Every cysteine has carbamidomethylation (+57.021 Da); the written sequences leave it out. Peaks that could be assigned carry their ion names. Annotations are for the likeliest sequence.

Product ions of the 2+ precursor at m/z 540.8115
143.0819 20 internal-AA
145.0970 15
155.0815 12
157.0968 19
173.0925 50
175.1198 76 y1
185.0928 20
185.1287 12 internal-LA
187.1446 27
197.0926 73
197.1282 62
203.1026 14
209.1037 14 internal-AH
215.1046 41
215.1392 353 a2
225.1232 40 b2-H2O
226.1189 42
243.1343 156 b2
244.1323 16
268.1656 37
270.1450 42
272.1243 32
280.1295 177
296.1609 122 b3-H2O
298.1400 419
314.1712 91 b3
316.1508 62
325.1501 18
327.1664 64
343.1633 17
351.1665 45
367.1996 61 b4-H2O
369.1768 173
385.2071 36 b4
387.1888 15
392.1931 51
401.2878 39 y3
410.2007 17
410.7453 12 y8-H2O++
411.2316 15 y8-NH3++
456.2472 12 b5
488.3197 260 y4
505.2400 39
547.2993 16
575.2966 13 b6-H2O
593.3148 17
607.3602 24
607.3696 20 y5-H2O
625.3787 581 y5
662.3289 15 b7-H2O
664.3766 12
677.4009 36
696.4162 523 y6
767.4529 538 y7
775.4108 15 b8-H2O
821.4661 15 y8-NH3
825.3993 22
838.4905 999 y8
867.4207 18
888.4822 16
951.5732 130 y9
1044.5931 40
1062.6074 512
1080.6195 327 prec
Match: ELAAAHSLLR 0.99
Modifications: none; Elemental formula: C47H81N15O14; Error: -0.3 ppm; Explained intensity: 66%; Order not fixed by the main ion series: none

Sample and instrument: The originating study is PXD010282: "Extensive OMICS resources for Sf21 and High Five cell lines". Organisms in this study: Spodoptera frugiperda and Trichoplusia ni. The sample: strain: High Five; material: cells; extract: tryptic peptides, high pH reversed-phase prefractionated; method: MaxQuant Andromeda peak list, HCD FTMS. The enzyme used for digestion was trypsin. Multiply charged fragments may be listed at their singly charged m/z, since the data were charge-deconvoluted.